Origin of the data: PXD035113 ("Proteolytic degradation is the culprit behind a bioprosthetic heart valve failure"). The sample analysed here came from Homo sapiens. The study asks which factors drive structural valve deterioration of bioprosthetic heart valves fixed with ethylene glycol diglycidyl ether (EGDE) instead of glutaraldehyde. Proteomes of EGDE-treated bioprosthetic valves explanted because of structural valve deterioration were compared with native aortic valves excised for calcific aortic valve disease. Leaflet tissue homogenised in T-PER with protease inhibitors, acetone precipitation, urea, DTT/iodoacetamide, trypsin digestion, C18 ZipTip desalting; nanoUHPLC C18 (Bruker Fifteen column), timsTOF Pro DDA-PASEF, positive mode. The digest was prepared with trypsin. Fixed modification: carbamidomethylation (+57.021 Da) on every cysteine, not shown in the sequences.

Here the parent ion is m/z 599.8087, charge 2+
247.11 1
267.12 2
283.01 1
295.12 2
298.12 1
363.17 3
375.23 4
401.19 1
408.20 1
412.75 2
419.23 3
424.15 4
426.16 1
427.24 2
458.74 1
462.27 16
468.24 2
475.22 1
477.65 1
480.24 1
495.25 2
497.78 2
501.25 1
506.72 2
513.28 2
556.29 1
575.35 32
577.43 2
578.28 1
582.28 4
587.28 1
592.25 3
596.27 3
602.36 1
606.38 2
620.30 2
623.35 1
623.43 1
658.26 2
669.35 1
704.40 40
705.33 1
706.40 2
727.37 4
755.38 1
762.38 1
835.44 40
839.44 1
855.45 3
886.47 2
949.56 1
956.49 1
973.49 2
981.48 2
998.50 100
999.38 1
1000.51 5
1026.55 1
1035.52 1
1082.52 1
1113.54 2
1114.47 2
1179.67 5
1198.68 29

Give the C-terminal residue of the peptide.
Residue: arginine (R).

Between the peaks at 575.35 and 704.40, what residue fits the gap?
The spacing comes out at 129.05. That corresponds to glutamate (E), residue mass 129.04.

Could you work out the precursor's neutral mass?
Subtract 1.00728 from the m/z and multiply the result by 2: 1197.603 Da.

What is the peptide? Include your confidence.
TVYMELSSLR
Confidence: very strong
Other contenders: n/a

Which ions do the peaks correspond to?
y3 (375.23); int YME (424.15); y4 (462.27); y5 (575.35); y6 (704.40); y7 (835.44); y8 (998.50)

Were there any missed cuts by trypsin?
The peptide contains none.

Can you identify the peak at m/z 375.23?
m/z 375.23 is assigned as y3, that is, the last 3 residues (SLR), charge 1+.

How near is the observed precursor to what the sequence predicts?
With a calculated m/z of 599.8105, the error comes to -2.9 ppm.